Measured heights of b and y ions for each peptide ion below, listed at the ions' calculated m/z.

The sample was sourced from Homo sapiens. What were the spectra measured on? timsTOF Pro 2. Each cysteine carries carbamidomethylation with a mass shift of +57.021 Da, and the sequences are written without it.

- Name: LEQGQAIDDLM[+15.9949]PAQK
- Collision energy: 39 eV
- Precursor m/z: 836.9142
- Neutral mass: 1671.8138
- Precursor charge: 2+
n;Mass;relative abundance;annotation
1;243.134;999;b2
2;428.214;230;b4
3;443.261;485;y4
4;556.273;509;b5
5;590.297;799;y5
6;627.310;724;b6
7;703.381;465;y6
8;740.394;734;b7
9;855.421;290;b8
10;933.435;430;y8
11;1046.519;500;y9
12;1117.556;425;y10
13;1230.567;465;b11
14;1245.614;155;y11
15;1526.716;380;b14
END

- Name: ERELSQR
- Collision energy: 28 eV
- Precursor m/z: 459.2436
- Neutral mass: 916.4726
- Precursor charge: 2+
n;Mass;relative abundance;annotation
1;286.151;298;b2
2;303.178;224;y2
3;390.210;999;y3
4;415.194;298;b3
5;503.294;224;y4
6;528.278;191;b4
7;615.310;174;b5
8;788.437;415;y6
END

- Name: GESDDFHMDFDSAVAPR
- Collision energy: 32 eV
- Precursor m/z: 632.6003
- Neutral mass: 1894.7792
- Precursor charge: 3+
n;Mass;relative abundance;annotation
1;272.172;265;y2
2;343.209;395;y3
3;431.725;999;y8++
4;442.277;897;y4
5;513.314;706;y5
6;600.346;692;y6
7;623.288;562;y11++
8;692.243;353;b12++
9;696.822;818;y12++
10;715.373;358;y7
11;754.335;558;y13++
12;788.285;516;b7
13;811.849;511;y14++
14;855.365;669;y15++
15;862.442;441;y8
16;919.325;423;b8
17;977.469;297;y9
18;1034.352;246;b9
19;1108.509;293;y10
END

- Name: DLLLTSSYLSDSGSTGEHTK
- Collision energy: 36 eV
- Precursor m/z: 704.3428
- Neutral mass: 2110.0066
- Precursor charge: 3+
n;Mass;relative abundance;annotation
1;229.118;526;b2
2;342.202;282;b3
3;452.212;566;y9++
4;455.286;393;b4
5;509.725;367;y10++
6;514.262;313;y4
7;556.334;248;b5
8;571.283;276;y5
9;672.331;307;y6
10;734.831;512;y14++
11;759.363;364;y7
12;778.347;467;y15++
13;816.385;302;y8
14;828.871;999;y16++
15;885.413;660;y17++
16;903.417;185;y9
17;941.955;364;y18++
18;1018.444;176;y10
19;1105.476;145;y11
20;1218.560;293;y12
21;1381.623;242;y13
END